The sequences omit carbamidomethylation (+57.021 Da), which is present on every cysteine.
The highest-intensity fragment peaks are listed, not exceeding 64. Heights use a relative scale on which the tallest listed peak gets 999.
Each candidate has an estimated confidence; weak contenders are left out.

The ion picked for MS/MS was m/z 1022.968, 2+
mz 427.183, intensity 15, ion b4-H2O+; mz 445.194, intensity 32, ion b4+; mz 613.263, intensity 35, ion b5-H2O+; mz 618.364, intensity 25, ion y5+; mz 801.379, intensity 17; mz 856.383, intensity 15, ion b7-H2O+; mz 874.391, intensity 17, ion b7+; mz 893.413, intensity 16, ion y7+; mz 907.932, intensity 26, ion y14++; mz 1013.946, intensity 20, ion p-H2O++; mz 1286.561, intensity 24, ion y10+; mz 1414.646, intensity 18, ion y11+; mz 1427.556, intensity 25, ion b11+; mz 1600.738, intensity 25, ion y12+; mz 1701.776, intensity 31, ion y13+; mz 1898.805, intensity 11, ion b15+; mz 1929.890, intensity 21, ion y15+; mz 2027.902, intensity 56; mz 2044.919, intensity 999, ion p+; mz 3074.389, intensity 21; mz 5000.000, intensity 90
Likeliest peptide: DDLTWKDFMCDLMNLK (high)
Modifications: only the fixed ones
Residues whose order the peaks leave open: F8-M9, C10-D11, L12-L15

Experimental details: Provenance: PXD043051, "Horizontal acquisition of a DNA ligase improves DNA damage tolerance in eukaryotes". The biological source of the sample is Adineta vaga. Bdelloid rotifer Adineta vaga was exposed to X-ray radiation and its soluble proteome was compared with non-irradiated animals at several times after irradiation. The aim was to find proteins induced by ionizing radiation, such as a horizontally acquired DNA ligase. Recorded for this sample: material: whole animal soluble protein extract. For digestion, trypsin was used. For these measurements the instrument was timsTOF Pro.